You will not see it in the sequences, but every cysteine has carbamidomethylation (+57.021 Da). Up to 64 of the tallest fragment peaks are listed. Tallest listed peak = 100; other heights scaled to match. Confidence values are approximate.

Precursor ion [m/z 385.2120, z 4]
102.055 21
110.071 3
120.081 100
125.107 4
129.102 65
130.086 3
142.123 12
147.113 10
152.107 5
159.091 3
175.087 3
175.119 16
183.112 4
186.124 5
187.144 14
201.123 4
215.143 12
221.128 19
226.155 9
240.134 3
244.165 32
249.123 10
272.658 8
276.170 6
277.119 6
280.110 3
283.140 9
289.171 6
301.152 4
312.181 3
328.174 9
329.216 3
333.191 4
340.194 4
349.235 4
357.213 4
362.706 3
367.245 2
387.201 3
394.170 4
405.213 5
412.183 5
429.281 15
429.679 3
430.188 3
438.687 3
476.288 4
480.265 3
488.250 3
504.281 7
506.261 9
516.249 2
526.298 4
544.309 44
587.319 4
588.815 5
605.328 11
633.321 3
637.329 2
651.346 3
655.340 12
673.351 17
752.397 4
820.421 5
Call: LTFKEVFEN(deam)GKPK
Estimated confidence: 99%
Other contenders: none in contention
Molecular formula: C72H112N16O21; Precursor mass error: +0.1 ppm; Explained intensity: 72%; Cleavages seen: 7 of 12; Species: Homo sapiens; Order not fixed by the main ion series: L1-F3, K4-V6, G10-K11
Assignments:
mz,ion
102.06,imm(E)
120.08,imm(F)
129.10,y1-H2O
130.09,y1-NH3
147.11,y1
186.12,int GK
187.14,a2
221.13,int TF-CO
226.16,y2-H2O
244.17,y2
249.12,int TF
272.66,y5++
276.17,int FK
277.12,int FE
301.15,int N(deam)GK
328.17,y6-H2O++
357.21,int KEV
387.20,int FKE-H2O
405.21,int FKE
429.28,y4
504.28,int FKEV
506.26,int TFKE
544.31,y5
588.82,y10++
655.34,y6-H2O
673.35,y6
820.42,y7

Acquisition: Origin (species): Homo sapiens. Recorded for this sample: material: ejaculated spermatozoa. Proteins were digested with trypsin. Fragmentation method: HCD.